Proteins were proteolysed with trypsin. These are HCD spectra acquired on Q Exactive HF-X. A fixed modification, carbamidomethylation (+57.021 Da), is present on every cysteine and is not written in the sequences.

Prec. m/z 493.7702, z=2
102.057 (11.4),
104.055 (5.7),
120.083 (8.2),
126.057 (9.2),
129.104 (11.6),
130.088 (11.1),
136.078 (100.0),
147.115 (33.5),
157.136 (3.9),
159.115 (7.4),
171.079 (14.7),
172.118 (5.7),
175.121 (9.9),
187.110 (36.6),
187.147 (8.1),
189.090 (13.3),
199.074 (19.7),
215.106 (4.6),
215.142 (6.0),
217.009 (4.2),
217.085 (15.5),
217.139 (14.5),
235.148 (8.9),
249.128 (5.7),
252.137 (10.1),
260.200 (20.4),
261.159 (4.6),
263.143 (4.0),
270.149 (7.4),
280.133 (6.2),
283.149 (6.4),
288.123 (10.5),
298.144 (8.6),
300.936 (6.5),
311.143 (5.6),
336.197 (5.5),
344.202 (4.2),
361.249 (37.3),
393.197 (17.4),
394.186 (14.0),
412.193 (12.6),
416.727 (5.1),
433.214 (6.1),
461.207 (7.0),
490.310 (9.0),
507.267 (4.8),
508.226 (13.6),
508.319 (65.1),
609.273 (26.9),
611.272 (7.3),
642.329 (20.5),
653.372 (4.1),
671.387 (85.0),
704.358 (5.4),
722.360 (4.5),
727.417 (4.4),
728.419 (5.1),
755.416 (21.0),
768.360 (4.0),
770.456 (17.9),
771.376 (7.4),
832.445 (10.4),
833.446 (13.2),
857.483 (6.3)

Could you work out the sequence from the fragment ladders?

Since the precursor at m/z 493.7702 has charge 2+, its neutral mass is 985.526 Da.

y series from the C-terminal end, starting value H2O + H+ (19.018):
y1 147.115: +128.097 = K
y2 260.200: +113.085 = L/I
y3 361.249: +101.049 = T
y4 508.319: +147.070 = F
y5 671.387: +163.068 = Y
y6 770.456: +99.069 = V
y7 857.483: +87.027 = S
Whole peptide (MH+) minus the last y ion: 129.05 = E

Matched peptide: ESVYFTIK. Calculated mass: 985.512 Da. Telling L from I takes more than these masses.

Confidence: 99%
Peak annotations:
  102.057 a1
  120.083 Imm-F
  129.104 y1-H2O
  130.088 y1-NH3
  136.078 Imm-Y
  147.115 y1
  159.115 internal SV-CO
  187.110 internal SV
  187.147 internal TI-CO
  189.090 a2
  199.074 b2-H2O
  215.142 internal TI
  217.085 b2
  235.148 internal VY-CO
  249.128 internal FT
  260.200 y2
  263.143 internal VY
  283.149 internal YF-CO
  298.144 b3-H2O
  311.143 internal YF
  336.197 y5++
  361.249 y3
  412.193 internal YFT
  461.207 b4-H2O
  490.310 y4-H2O
  508.319 y4
  653.372 y5-H2O
  671.387 y5
  770.456 y6
  857.483 y7
Probably mixed in: GADRIELITDSMR/3 at m/z 492.93, with y1 175.121, y3 393.197, y4 508.226, y5 609.273, b6 642.329, y6 722.360, b7 755.416